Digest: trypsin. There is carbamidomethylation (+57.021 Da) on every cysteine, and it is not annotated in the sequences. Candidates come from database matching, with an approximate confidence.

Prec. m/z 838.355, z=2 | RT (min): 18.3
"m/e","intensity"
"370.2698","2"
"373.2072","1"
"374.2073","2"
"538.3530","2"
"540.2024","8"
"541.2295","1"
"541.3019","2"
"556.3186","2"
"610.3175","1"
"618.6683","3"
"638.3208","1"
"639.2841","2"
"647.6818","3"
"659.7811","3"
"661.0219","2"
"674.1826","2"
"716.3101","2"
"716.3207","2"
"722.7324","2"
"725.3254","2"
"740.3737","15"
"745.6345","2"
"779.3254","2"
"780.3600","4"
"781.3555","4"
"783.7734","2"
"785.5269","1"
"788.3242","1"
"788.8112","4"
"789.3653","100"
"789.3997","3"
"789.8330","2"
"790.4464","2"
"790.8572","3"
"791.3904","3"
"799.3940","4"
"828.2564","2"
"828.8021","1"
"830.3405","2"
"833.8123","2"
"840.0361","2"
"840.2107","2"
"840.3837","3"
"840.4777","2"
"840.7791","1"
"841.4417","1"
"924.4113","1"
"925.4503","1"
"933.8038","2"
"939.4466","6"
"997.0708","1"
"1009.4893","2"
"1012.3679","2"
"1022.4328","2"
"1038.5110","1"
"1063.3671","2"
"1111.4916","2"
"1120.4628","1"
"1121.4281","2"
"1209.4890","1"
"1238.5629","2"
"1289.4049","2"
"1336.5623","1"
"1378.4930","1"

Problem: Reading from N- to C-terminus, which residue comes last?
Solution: Residue: lysine (K).

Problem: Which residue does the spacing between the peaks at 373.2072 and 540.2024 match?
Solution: Subtraction gives 166.9952, which matches the residue mass of serine (S) with phosphorylation (166.9984).

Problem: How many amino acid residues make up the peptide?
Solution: Number of residues: 16.

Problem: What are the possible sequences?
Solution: KLGAGEGGEAS[Phospho]VS[Phospho]PEK (confidence 99%)

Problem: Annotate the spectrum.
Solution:
| m/z | ion |
|---|---|
| 789.37 | prec-H3PO4++ |
| 540.20 | y4 |
| 939.45 | b11-H3PO4 |
| 799.39 | b9 |
| 541.30 | y5-H3PO4 |
| 556.32 | b6 |
| 1063.37 | y9 |
| 716.31 | b15-H3PO4++ |
| 779.33 | y7-H3PO4 |
| 1022.43 | y10-H3PO4 |
| 725.33 | y15-H3PO4++ |
| 639.28 | y5 |
| 373.21 | y3 |
| 1038.51 | b12-H3PO4 |
| 1336.56 | y14-H3PO4 |

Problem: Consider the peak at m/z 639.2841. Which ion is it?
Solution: The peak at m/z 639.2841 is the ion y5, which here means the last 5 residues (VSPEK), charge 1+.

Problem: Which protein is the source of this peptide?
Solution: Treacle protein (TCOF1, Q13428), residues 1366 to 1381.